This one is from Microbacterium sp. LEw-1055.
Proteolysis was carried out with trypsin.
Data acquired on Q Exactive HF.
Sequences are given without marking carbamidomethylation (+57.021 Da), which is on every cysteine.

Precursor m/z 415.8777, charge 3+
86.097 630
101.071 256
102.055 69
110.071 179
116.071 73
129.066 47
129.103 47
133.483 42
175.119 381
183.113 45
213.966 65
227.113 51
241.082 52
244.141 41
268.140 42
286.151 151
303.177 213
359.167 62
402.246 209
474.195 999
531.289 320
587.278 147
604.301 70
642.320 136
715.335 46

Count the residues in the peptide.
10 residues long.

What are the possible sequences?
#1 SRDDLQEVQR, probability 0.99

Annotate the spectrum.
imm(L/I) (86.097); imm(Q) (101.071); imm(E) (102.055); y1 (175.119); b2-NH3 (227.113); b2 (244.141); y2-NH3 (286.151); y2 (303.177); b3 (359.167); y3 (402.246); b4 (474.195); y4 (531.289); b5 (587.278); y5-NH3 (642.320); b6 (715.335)

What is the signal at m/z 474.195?
m/z 474.195 is assigned as b4, that is, the first 4 residues (SRDD), charge 1+.

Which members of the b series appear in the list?
b2, b3, b4, b5 and b6.